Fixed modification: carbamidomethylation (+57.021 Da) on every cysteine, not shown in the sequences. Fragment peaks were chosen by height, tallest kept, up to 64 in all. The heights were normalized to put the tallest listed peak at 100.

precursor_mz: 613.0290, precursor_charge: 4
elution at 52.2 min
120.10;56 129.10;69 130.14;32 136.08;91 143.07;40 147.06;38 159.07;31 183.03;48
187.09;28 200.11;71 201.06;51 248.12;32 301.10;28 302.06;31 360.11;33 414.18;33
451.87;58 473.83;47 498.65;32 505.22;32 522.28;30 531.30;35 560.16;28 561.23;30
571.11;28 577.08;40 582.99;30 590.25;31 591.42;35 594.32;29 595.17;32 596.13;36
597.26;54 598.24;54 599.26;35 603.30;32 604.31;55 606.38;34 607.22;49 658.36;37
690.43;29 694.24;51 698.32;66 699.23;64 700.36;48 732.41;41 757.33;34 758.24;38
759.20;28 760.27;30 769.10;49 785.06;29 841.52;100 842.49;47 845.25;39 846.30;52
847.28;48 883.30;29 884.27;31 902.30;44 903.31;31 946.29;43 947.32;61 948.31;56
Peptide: KEDGTYYEFGEDIPEM(+15.99)PERK
Match confidence: 90%
Intensity explained: 17% | Cleavages seen: 7 of 19 | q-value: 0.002 | Stretches of unproven order: K1-D3, G4-T5, Y7-E8, F9-G10, E11-I13, P14-R19
Labelled peaks:
y1: 147.06
y7: 902.30
y12^2+: 732.41
b3^2+: 187.09
b5: 531.30
b6: 694.24
b10^2+: 596.13
F immonium: 120.10
Y immonium: 136.08
y7 13C: 903.31

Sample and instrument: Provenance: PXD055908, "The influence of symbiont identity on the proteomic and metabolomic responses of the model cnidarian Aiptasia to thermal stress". The sample was sourced from Exaiptasia diaphana. The sample: material: host tissue fraction (symbionts removed). Digestion was done with trypsin. MS/MS on Orbitrap Fusion Lumos, fragmentation by HCD. Fragment masses are of low resolution, good to about 0.5 m/z.